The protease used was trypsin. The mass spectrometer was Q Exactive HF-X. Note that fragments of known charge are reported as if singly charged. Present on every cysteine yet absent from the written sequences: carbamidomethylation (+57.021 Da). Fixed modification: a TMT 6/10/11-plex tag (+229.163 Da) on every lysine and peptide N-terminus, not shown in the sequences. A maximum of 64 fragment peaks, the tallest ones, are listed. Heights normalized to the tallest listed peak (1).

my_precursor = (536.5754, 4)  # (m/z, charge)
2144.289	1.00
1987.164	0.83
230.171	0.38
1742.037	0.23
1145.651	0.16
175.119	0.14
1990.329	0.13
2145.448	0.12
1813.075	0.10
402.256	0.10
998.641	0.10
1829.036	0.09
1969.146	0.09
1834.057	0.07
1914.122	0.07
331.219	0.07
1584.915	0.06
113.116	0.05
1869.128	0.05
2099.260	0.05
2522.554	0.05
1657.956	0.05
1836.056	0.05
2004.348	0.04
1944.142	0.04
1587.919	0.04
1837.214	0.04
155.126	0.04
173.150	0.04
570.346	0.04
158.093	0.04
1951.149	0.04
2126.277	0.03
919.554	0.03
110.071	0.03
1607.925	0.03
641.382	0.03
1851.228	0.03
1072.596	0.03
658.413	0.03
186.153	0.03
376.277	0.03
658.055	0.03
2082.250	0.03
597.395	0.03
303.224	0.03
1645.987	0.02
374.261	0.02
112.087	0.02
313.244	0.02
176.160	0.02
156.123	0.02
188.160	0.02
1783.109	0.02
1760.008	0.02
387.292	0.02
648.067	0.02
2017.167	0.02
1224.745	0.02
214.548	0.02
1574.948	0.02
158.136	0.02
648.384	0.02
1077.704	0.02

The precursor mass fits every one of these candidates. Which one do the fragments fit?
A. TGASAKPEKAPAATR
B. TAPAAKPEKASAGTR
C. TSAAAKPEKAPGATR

Final answer: B, TAPAAKPEKASAGTR. b and y ions matched in the spectrum: 4 for A, 11 for B and 4 for C.

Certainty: 99%
Marked peaks: 175.119 (y1) | 919.554 (y7) | 1145.651 (y9) | 1742.037 (y13) | 1813.075 (y14) | 331.219 (b1) | 402.256 (b2) | 570.346 (b4) | 641.382 (b5) | 998.641 (b6) | 1224.745 (b8) | 158.093 (y1-NH3) | 1951.149 (b14-H2O) | 303.224 (a1) | 374.261 (a2) | 597.395 (int(PAAK)) | 112.087 (imm R-NH3) | 230.171 (tag ion)